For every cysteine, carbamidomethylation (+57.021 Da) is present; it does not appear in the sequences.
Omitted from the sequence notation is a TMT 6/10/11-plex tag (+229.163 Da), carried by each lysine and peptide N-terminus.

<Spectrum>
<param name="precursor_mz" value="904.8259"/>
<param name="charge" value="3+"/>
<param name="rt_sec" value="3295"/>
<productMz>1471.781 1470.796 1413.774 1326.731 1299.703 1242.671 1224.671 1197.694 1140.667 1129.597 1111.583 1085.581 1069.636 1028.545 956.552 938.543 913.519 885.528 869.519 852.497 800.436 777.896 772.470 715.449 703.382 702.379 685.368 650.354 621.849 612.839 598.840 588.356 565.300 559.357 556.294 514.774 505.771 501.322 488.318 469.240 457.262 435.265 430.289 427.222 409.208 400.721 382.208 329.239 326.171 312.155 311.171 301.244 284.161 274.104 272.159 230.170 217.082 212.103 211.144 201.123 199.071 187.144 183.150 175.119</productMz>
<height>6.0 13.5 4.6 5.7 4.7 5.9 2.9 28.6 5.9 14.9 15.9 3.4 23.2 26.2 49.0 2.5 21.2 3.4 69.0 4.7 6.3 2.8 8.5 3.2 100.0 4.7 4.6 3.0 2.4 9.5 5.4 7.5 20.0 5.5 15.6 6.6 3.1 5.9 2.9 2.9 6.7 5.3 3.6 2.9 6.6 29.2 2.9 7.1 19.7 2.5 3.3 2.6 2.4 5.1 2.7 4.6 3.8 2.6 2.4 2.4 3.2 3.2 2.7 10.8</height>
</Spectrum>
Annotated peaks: 175.119 [y1], 488.318 [y4], 559.357 [y5], 715.449 [y7], 772.470 [y8], 869.519 [y9], 435.265 [y9++], 956.552 [y10], 1069.636 [y11], 1140.667 [y12], 1197.694 [y13], 1326.731 [y14], 1413.774 [y15], 1470.796 [y16], 329.239 [b1], 430.289 [b2], 501.322 [b3], 588.356 [b4], 703.382 [b5], 800.436 [b6], 913.519 [b7], 1028.545 [b8], 1129.597 [b9], 1242.671 [b10], 1299.703 [b11], 852.497 [y9-NH3], 938.543 [y10-H2O], 685.368 [b5-H2O], 1111.583 [b9-H2O], 1224.671 [b10-H2O], 301.244 [a1], 885.528 [a7], 183.150 [internal PL-CO], 199.071 [internal DT-H2O], 201.123 [internal LS], 211.144 [internal PL], 212.103 [internal PGG], 217.082 [internal DT], 272.159 [internal TLG], 274.104 [internal ASD], 311.171 [internal PGGV], 326.171 [internal DPL], 382.208 [internal PGGVA], 427.222 [internal PLDT], 469.240 [internal PGGVAS], 230.170 [intact tag]
Peptide call: VTASDPLDTLGSEGALSPGGVASLLR
Match confidence: very strong
Elemental formula: C114[13C]4H199N30[15N]O41
Calculated monoisotopic mass: 2711.4544 Da
Residues whose order the peaks leave open: G20-V21, S23-L25

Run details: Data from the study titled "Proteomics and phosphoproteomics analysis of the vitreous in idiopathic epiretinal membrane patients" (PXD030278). Source organism: Homo sapiens. Enzyme: trypsin. Fragment spectra were generated by HCD and measured on Orbitrap Exploris 480.